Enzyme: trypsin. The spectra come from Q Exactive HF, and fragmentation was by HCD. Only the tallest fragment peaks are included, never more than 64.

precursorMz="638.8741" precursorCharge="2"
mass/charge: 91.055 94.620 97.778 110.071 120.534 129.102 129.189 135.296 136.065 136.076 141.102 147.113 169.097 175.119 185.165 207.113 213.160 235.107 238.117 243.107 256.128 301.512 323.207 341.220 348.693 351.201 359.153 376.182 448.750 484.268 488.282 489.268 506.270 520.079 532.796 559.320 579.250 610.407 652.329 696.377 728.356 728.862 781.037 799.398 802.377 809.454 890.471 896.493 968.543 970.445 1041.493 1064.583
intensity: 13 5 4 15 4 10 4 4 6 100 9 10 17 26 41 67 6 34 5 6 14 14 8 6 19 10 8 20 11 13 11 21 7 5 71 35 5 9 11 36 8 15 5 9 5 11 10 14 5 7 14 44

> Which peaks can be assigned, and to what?
175.119 y1+, 488.282 y4+, 559.320 y5+, 696.377 y6+, 348.693 y6++, 896.493 y8+, 448.750 y8++, 484.268 y9++, 1064.583 y10+, 532.796 y10++, 213.160 b2+, 185.165 a2+, 141.102 internal PA-CO, 169.097 internal PA, 238.117 internal PAS-H2O, 256.128 internal PAS, 506.270 internal PASLH, 110.071 H immonium

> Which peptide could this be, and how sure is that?
VIPASLHAVVDR [almost certain]
Likely interfering peptide: YAAGNFYINDK, charge 2, m/z 638.31; its peaks: 147.113 y1+, 235.107 b2+, 376.182 y3+, 489.268 y4+, 652.329 y5+, 799.398 y6+, 1041.493 y9+